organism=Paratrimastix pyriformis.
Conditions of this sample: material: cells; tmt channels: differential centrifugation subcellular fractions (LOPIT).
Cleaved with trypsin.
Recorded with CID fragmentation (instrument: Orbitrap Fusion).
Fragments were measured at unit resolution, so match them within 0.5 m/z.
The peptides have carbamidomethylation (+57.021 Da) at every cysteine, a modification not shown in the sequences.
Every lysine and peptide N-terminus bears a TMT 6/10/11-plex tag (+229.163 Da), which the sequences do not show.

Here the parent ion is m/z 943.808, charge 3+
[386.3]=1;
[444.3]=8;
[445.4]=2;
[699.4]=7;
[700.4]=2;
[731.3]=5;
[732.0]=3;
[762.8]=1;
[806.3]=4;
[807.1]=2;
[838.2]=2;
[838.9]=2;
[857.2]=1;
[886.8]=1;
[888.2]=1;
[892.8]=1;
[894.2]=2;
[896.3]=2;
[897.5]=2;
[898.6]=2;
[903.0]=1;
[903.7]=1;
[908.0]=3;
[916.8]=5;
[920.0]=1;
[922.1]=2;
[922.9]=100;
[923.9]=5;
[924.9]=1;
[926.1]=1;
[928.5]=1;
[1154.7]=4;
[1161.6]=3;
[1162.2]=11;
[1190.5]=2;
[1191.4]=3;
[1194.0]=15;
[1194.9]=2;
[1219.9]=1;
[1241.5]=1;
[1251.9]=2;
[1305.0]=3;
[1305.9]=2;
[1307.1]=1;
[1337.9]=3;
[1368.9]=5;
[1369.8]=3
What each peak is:
- 731.3: y12++
- 896.3: y15++
- 1194.0: y21++
- 444.3: b2
- 1154.7: b9
- 1368.9: b11
- 897.5: b15++
- 445.4: b2 isotope
- 1369.8: b11 isotope
First choice: VDPATQVVDVDRPATPCTVEQM(ox)R, probability 0.90
Mods: oxidation on M22
Elemental formula: C115[13C]4H198N33[15N]O41S2
Calculated mass: 2828.4000 Da
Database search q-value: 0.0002
Source protein: Glia maturation factor beta (PAPYR_7412, A0ABQ8UG72)
Order not shown by the fragments: V1-D2, P3-V8, V10-D11, R12-T15, P16-R23